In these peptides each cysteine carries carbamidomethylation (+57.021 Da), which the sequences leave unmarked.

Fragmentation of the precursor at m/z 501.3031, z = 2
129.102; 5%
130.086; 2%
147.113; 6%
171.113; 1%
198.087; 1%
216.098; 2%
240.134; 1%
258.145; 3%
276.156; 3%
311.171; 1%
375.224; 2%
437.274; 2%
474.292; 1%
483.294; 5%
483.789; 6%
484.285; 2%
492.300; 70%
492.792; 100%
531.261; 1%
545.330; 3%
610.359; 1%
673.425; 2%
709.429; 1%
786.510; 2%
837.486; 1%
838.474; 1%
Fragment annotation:
| m/z | ion |
|---|---|
| 147.11 | y1 |
| 276.16 | y2 |
| 375.22 | y3 |
| 474.29 | y4 |
| 545.33 | y5 |
| 673.43 | y6 |
| 786.51 | y7 |
| 437.27 | y8^2 |
| 216.10 | b2 |
| 129.10 | y1-H2O |
| 130.09 | y1-NH3 |
| 258.15 | y2-H2O |
| 198.09 | b2-H2O |
| 311.17 | b3-H2O |
| 610.36 | b6-NH3 |
| 709.43 | b7-NH3 |
| 837.49 | b8-H2O |
| 838.47 | b8-NH3 |
| 492.30 | p-H2O^2 |
| 492.79 | p-NH3^2 |
| 171.11 | internal AV |
Plausible peptides:
1. QSIKAVVEK | 0.99
Modified residues: none; Formula: C44H80N12O14; Theoretical neutral mass: 1000.5917 Da; Precursor mass error: -0.0 ppm; Cleavages seen: 8 of 8; Neutral mass: 1000.592 Da

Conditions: Conditions of this sample: run type: standard. Fragmentation method: HCD. The sample consists of synthetic peptides.